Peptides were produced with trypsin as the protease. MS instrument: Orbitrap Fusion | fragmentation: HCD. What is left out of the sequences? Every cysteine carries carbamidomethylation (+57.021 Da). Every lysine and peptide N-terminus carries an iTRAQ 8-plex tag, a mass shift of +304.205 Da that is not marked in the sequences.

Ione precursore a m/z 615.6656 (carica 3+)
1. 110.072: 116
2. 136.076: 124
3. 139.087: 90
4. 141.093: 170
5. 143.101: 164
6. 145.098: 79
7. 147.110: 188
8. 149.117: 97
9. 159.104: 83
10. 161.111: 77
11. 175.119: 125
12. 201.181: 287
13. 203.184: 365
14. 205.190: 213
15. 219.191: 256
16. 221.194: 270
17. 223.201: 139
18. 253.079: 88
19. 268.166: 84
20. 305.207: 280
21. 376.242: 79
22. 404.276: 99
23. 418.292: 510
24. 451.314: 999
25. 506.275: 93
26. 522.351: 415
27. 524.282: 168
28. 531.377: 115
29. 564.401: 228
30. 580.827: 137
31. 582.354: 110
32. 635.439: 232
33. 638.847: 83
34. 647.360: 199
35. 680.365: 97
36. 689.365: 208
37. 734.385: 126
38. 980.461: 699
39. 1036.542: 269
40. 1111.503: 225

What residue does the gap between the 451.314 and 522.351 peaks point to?
The separation is 71.037, consistent with alanine (A) at residue mass 71.037.

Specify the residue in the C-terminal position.
Lysine (K).

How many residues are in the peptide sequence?
The peptide has 11 residues.

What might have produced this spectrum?
  LNDSMDMVLAK: highly likely

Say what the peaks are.
  418.292 b1
  451.314 y1
  522.351 y2
  635.439 y3
  647.360 b3
  734.385 b4
  980.461 b6
  1111.503 b7